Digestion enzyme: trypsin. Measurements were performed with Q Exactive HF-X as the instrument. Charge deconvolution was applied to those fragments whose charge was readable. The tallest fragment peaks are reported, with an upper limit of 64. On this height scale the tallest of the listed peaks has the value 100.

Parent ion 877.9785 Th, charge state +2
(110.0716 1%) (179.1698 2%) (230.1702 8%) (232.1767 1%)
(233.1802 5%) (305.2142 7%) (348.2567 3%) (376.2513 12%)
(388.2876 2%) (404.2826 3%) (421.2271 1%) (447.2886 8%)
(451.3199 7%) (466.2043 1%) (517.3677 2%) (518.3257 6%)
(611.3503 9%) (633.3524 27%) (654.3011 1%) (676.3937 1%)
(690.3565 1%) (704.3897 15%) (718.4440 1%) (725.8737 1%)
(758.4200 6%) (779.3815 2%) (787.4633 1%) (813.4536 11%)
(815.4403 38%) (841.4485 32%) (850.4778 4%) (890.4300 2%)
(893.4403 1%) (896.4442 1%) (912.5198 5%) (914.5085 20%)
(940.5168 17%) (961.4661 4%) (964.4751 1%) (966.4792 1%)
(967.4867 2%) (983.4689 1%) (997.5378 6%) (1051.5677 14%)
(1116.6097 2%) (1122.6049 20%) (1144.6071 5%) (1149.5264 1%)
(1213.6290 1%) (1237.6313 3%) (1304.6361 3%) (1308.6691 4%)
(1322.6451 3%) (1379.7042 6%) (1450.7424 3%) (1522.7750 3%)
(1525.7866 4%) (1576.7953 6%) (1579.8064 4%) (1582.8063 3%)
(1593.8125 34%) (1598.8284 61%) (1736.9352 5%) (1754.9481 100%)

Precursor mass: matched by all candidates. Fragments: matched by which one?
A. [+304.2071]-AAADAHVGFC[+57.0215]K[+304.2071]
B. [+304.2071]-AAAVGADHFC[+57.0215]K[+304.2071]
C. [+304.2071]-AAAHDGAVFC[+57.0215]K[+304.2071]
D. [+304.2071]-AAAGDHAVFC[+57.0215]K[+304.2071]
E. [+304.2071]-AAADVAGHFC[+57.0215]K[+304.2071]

Candidate A. Per candidate, the matched b and y ions number 22 for A, 13 for B, 13 for C, 13 for D and 15 for E.

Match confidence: high
Labelled peaks: 451.3199 y1 | 611.3503 y2 | 758.4200 y3 | 815.4403 y4 | 914.5085 y5 | 1051.5677 y6 | 1122.6049 y7 | 1237.6313 y8 | 1308.6691 y9 | 1379.7042 y10 | 690.3565 y10++ | 376.2513 b1 | 447.2886 b2 | 518.3257 b3 | 633.3524 b4 | 704.3897 b5 | 841.4485 b6 | 421.2271 b6++ | 940.5168 b7 | 997.5378 b8 | 1144.6071 b9 | 1304.6361 b10 | 348.2567 a1 | 676.3937 a5 | 813.4536 a6 | 912.5198 a7 | 1116.6097 a9 | 1754.9481 precursor | 110.0716 immonium H | 305.2142 cleaved tag